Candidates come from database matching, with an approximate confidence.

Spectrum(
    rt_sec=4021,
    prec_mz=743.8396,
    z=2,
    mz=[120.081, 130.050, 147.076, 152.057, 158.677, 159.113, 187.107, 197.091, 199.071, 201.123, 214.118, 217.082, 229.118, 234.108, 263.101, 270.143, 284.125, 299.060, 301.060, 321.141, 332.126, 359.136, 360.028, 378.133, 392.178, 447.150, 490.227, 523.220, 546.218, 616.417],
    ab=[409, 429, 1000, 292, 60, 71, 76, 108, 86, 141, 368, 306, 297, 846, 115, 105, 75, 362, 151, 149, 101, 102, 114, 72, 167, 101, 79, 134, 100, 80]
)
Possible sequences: {"IDFDSVSSIMASSQ": "highly likely, 90%"}
Modified residues: none
Calculated mass: 1485.6657 Da
Explained intensity: 64%
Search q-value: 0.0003
Source protein: Eukaryotic translation initiation factor 3 subunit K (EIF3K, Q9UBQ5)
Location: 205-218
Taxon: Homo sapiens
Observed mass: 1485.665 Da
Fragment ions:
120.081,F immonium
130.050,y1-NH3
147.076,y1
159.113,SV-CO internal
187.107,SV internal
201.123,a2
217.082,y2-NH3
229.118,b2
234.108,y2
263.101,DF internal
321.141,y3
392.178,y4
523.220,y5

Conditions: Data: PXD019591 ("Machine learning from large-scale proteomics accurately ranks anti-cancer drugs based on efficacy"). The origin of the sample is Homo sapiens. Experimental condition: material: cancer cell line. For digestion, trypsin was used. Which instrument? Q Exactive Plus.